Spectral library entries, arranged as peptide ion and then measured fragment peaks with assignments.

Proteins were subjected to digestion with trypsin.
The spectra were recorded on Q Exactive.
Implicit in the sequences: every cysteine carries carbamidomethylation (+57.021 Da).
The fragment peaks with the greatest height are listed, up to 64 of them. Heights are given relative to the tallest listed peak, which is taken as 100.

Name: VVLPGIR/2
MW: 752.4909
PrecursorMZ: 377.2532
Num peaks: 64
55.0547 2
60.0564 2
69.0707 5
72.0816 58 imm(V)
84.0449 2
84.0814 3
86.0972 71 imm(L/I)
87.0558 2
102.0555 2
104.0533 7
110.0721 3
111.0931 7
112.0874 2 imm(R-NH3)
113.0714 2
115.0870 2
116.0709 2
120.0811 30
129.1026 3
136.0759 8
139.1240 10
147.1127 3
155.0820 5 int PG
155.1181 2
158.0928 5 y1-NH3
171.1496 62 a2
175.1193 35 y1
183.1131 1
183.1497 2
185.1652 2
197.1036 2
198.6237 5
199.1445 47 b2
208.0721 1
221.6426 21 y4²⁺
225.0986 25
231.1129 7
233.0957 2
233.1655 6
244.1670 1
259.1088 2
268.1659 5 int LPG
271.1769 8 y2-NH3
278.1853 2 y5²⁺
288.2035 28 y2
294.1821 2
311.2199 4
316.1645 1
328.1980 3 y3-NH3
338.1830 14
345.2243 9 y3
357.1763 1
382.2457 3
418.2456 1
425.2513 17 y4-NH3
435.2721 33
442.2780 100 y4
467.2246 6
476.2660 10
494.2981 2
537.3503 5
538.3386 5 y5-NH3
555.3627 66 y5
581.2677 5
654.4318 14 y6
ID confidence: high

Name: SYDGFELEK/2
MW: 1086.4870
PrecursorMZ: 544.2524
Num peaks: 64
84.0442 2 imm(E-H2O)
84.0814 7 imm(K-NH3)
86.0973 22 imm(L/I)
87.0559 7
101.0713 2
102.0556 3 imm(E)
110.0717 9
120.0811 14 imm(F)
129.1026 11 y1-H2O
130.0866 5 y1-NH3
136.0761 30 imm(Y)
145.0973 2
147.1129 9 y1
159.0767 2
159.0919 2
173.0926 2
175.1193 7
177.1025 2 int GF-CO
178.0866 10
187.1444 3
197.1291 2
201.1237 6
205.0977 5 int GF
213.0873 2
215.1391 3 int EL-CO
223.1078 100 a2
229.1184 2
240.1347 2
243.1343 3 int EL
251.1030 8 b2
258.1450 7 y2-H2O
276.1558 7 y2
277.1187 4 int FE
279.0987 3 int YD
291.6808 2
313.1873 2
319.1430 3
320.1241 7 int DGF
333.1931 4
334.1402 6 int GFE
389.2397 11 y3
431.1562 2
444.2936 2
447.2245 2 int GFEL
449.1673 11 int DGFE
495.2511 2
500.2712 4 y4-H2O
517.2338 2
518.2819 5 y4
534.2601 3
562.2512 2
581.3515 4
644.3729 2
665.3520 4 y5
671.3225 3
722.3732 19 y6
743.4372 2
777.4122 2
819.3887 2 y7-H2O
837.3988 38 y7
858.5011 3
871.4374 3
892.4391 2
1086.5380 13
ID confidence: high

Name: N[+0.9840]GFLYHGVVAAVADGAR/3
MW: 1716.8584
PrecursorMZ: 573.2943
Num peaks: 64
120.0787 24 imm(F)
121.0844 6
129.1023 3
136.0761 9 imm(Y)
143.1182 10 int VA-CO
145.0610 3 a2
158.0925 9 y1-NH3
171.1132 9 int VA
173.0558 5 b2
175.1191 26 y1
195.0878 4 int HG
229.1298 2 y2-NH3
242.1501 4 int VAA
244.0929 5 int ADG
246.1564 9 y2
256.0752 3
268.1411 3
286.1511 4 y3-NH3
292.1297 3 a3
294.1562 4 int HGV
301.1301 6 int YH
303.1779 83 y3
320.1245 6 b3
332.0735 4
358.1510 4 int YHG
389.2599 3
393.2250 4 int HGVV
401.1788 5 y4-NH3
403.2044 10
418.2050 30 y4
429.2247 4
457.2184 3 int YHGV
458.2378 7
471.2343 5 y5-H2O
472.2144 3 y5-NH3
480.7522 3
489.2423 100 y5
502.2734 24
542.3110 3
570.3058 3 y6-H2O
588.3106 54 y6
618.3051 3
659.3484 46 y7
665.3367 21
730.3839 46 y8
733.3320 14 b6
762.3559 3 a7
772.3421 5 b7-H2O
790.3526 30 b7
812.4091 2
813.4056 7
817.4343 4
829.4536 15 y9
861.4301 39 a8
871.4085 6 b8-H2O
889.4218 68 b8
985.5443 17 y11
988.4886 44 b9
1041.5105 3 b10-H2O
1059.5250 43 b10
1122.6001 8 y12
1130.5640 37 b11
1556.9119 7
1557.1508 3
ID confidence: high